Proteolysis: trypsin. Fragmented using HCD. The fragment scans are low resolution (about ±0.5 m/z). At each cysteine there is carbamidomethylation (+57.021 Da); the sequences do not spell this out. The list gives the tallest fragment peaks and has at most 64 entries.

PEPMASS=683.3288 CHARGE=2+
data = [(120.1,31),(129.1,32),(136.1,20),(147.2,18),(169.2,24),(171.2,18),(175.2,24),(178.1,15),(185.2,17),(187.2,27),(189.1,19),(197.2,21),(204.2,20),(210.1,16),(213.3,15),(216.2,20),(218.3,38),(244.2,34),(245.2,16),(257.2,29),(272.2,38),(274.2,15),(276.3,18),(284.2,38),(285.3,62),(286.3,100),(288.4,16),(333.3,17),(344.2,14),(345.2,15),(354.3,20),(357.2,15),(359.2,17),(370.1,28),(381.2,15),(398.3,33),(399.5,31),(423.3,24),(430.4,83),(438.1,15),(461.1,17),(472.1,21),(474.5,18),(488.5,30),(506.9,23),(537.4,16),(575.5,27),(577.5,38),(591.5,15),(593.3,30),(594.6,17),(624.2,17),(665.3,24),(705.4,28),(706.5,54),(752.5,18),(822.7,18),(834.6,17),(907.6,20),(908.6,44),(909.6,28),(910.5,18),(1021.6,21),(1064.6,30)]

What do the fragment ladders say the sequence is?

The precursor sits at m/z 683.3288 with charge 2+, so the neutral mass is 1364.643 Da.

y series, C-terminal end first, starting from the mass of water plus a proton (19.018):
y1 147.2: +128.2 = K/Q
y2 218.3: +71.1 = A
y3 333.3: +115.0 = D
y4 430.4: +97.1 = P
y5 593.3: +162.9 = Y
y6 706.5: +113.2 = L/I
y7 834.6: +128.1 = K/Q
y9 1064.6: +230.0 = tentatively D + D, or E + T, or M + V, order unknown
Mass difference, last y ion to MH+: 301.1 = tentatively D + W, order unknown

Combined: {301.1}{230.0}(K/Q)LYPDA(K/Q). These steps give only the mass of each gap. L = Leu or Ile.

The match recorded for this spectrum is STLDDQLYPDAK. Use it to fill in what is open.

STL accounts for the 301.1 gap (calc. 301.164).
DD accounts for the 230.0 gap (calc. 230.054).
Total: 1364.646 Da calculated, 1364.643 Da from the precursor.

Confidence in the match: 99%
Annotation: y1-H2O at 129.1; immonium Y at 136.1; y1 at 147.2; b2-H2O at 171.2; b2 at 189.1; y2 at 218.3; a3 at 274.2; b3-H2O at 284.2; y3 at 333.3; y4 at 430.4; y5 at 593.3; y6 at 706.5; y7 at 834.6; y9 at 1064.6